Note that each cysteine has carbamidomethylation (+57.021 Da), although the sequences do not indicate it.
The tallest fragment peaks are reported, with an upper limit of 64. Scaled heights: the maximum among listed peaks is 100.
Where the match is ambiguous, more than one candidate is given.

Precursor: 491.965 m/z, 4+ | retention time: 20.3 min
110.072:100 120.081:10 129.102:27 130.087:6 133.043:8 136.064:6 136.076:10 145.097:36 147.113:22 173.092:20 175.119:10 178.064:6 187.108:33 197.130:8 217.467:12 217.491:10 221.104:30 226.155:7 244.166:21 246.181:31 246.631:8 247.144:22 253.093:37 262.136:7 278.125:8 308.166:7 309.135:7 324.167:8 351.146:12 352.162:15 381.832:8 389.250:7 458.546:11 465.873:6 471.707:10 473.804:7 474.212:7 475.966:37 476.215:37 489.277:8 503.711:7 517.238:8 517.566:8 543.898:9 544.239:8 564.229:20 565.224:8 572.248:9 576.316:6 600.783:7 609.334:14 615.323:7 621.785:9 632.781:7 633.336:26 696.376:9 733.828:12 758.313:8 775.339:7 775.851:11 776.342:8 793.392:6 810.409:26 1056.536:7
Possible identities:
#1 HDVM(+15.99)AH(+15.99)VHTFGHCCPK (confidence 0.80)
#2 HDVM(+15.99)AHVH(+15.99)TFGHCCPK (confidence 0.05)
Species: Homo sapiens
Peaks accounted for for the first candidate: imm(H) (110.072), imm(F) (120.081), y1-H2O (129.102), y1-NH3 (130.087), imm(C(cam)) (133.043), y1 (147.113), y2-H2O (226.155), y2 (244.166), b2 (253.093), a3 (324.167), y5²⁺ (351.146), b3 (352.162), y9³⁺ (381.832), y11³⁺ (465.873), precursor-CH4SO⁴⁺ (475.966), precursor-CH4SO⁴⁺ 13C (476.215), y8²⁺ (503.711), y4 (564.229), y9²⁺ (572.248), y10²⁺ (621.785), b11²⁺ (632.781), y12²⁺ (733.828), y6 (758.313)

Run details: Sample source (organism): Homo sapiens. The sample was digested using trypsin. Instrument: Q Exactive (fragmentation by HCD).